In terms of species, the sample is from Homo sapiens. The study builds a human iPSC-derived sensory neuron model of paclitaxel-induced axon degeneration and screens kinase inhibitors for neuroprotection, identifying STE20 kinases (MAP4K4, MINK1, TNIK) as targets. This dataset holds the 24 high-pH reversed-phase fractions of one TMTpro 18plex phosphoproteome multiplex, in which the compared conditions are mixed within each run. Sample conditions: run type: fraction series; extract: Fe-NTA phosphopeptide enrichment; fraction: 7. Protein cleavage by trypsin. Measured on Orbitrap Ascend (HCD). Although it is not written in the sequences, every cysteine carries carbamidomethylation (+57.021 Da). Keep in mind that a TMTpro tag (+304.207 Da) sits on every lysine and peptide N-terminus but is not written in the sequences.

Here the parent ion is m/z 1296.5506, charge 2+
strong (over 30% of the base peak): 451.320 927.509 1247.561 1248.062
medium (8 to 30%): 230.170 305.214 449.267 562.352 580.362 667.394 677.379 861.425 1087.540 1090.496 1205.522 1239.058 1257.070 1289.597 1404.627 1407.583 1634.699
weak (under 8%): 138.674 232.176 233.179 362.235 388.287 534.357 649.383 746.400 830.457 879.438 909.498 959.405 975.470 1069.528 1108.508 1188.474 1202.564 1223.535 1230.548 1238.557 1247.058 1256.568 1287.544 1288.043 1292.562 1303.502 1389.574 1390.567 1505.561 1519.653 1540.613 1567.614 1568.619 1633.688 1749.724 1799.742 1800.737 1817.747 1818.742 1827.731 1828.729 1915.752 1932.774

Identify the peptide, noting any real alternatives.
GSLDS[Phospho]DNDDSDCPYSEK
Confidence: 99%

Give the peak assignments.
cleaved tag = 305.214, b1 = 362.235, b2 = 449.267, y1 = 451.320, a3 = 534.357, b3 = 562.352, y2 = 580.362, y3-18 = 649.383, y3 = 667.394, b4 = 677.379, b5-98 = 746.400, y4 = 830.457, b6-98 = 861.425, y5-18 = 909.498, y5 = 927.509, b6 = 959.405, b7-98 = 975.470, y6-18 = 1069.528, y6 = 1087.540, b8-98 = 1090.496, b8 = 1188.474, y7 = 1202.564, b9-98 = 1205.522, prec-98^2 = 1247.561, prec-98^2 iso1 = 1248.062, prec-18^2 = 1287.544, prec-17^2 = 1288.043, y8 = 1289.597, b10-98 = 1292.562, b9 = 1303.502, y9 = 1404.627, b11-98 = 1407.583, b11 = 1505.561, y10 = 1519.653, b12-98 = 1567.614, b12-98 iso1 = 1568.619, y11 = 1633.688, y11 iso1 = 1634.699, y13-98 = 1817.747, y13-98 iso1 = 1818.742, b14-98 = 1827.731, b14-98 iso1 = 1828.729, y14-98 = 1932.774

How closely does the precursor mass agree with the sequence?
Compared with the calculated m/z (1296.5507), the error amounts to 0.0 ppm.

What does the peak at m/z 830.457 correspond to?
m/z 830.457: y4, the last 4 residues (YSEK), charge 1+.

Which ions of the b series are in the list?
b1, b2, b3, b4, b6, b8, b9 and b11.

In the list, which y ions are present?
y1, y2, y3, y4, y5, y6, y7, y8, y9, y10 and y11.